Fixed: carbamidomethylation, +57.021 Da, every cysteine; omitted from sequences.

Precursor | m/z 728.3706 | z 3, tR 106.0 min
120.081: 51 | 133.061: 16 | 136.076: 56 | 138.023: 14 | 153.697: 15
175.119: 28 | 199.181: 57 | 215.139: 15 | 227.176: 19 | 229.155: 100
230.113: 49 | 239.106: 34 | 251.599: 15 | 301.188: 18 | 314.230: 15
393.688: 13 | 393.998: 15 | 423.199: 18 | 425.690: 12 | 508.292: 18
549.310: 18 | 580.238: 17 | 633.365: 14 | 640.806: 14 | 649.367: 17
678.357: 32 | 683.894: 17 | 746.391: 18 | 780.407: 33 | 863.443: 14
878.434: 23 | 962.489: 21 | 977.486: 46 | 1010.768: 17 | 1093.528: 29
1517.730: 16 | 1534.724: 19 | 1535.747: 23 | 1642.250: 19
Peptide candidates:
1) LLGEVHPSEMINNAENLFR (99%)
Modifications: none | Molecular formula: C95H151N27O30S | Monoisotopic mass: 2182.0841 Da | Mass error: +2.7 ppm | Protein: DNA-dependent protein kinase catalytic subunit (PRKDC, P78527) | Residues: 180-198 | Precursor neutral mass: 2182.090 Da
Fragment matches: 175.12: y1; 549.31: y4; 678.36: y5; 863.44: y7; 977.49: y8; 1534.72: y13; 227.18: b2; 649.37: b6; 962.49: b9; 1093.53: b10; 1517.73: y13-17; 199.18: a2; 423.20: internal GEVH; 120.08: imm. F

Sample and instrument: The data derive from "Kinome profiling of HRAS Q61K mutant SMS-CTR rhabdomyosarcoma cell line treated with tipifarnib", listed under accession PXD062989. The origin of the sample is Homo sapiens. The sample: strain: SMS-CTR; material: rhabdomyosarcoma cell line; genotype: HRAS Q61K mutant; extract: multiplexed kinase inhibitor bead enrichment. Proteolytic enzyme: trypsin. The fragmentation method was HCD, and the measurements were made on Q Exactive HF.